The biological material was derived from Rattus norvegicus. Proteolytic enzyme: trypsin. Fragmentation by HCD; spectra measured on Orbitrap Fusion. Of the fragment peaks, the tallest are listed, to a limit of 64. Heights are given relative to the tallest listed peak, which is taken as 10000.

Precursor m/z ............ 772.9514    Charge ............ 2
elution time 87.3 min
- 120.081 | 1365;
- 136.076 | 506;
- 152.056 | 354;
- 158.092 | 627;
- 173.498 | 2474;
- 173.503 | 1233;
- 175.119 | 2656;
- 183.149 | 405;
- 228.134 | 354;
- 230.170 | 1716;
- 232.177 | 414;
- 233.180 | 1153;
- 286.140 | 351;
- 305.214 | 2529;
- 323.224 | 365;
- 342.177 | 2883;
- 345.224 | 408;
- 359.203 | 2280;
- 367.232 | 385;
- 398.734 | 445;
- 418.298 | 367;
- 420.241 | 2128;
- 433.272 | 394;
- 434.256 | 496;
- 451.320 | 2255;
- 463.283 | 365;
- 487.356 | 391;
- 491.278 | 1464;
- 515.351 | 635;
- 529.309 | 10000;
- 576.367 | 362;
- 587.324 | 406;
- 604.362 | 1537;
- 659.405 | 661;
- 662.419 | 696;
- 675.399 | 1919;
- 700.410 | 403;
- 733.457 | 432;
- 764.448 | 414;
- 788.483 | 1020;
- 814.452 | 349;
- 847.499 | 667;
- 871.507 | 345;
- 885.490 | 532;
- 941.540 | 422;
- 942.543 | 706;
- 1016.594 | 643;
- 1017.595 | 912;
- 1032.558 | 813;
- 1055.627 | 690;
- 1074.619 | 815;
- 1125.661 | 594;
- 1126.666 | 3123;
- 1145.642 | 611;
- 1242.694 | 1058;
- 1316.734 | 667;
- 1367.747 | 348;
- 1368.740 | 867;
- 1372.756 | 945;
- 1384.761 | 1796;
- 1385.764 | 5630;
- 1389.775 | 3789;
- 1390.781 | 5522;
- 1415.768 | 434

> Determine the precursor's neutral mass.
1543.888 Da; that is (m/z − 1.00728) times 2.

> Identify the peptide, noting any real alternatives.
{"(tmtpro)-DAIAILDGIPSR": "confident, 99%"}

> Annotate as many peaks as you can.
* 175.119 = y_1
* 359.203 = y_3
* 529.309 = y_5
* 941.540 = y_9
* 1125.661 = y_11
* 420.241 = b_1
* 491.278 = b_2
* 604.362 = b_3
* 675.399 = b_4
* 788.483 = b_5
* 1016.594 = b_7
* 158.092 = y_1-17
* 342.177 = y_3-17
* 463.283 = a_2
* 576.367 = a_3
* 286.140 = internal-LDG
* 305.214 = tag ion

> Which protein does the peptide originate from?
Anaphase promoting complex subunit 7 (Anapc7, D3ZIT4), residues 187 to 198.

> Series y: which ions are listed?
y1, y3, y5, y9 and y11.

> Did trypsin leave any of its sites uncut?
None.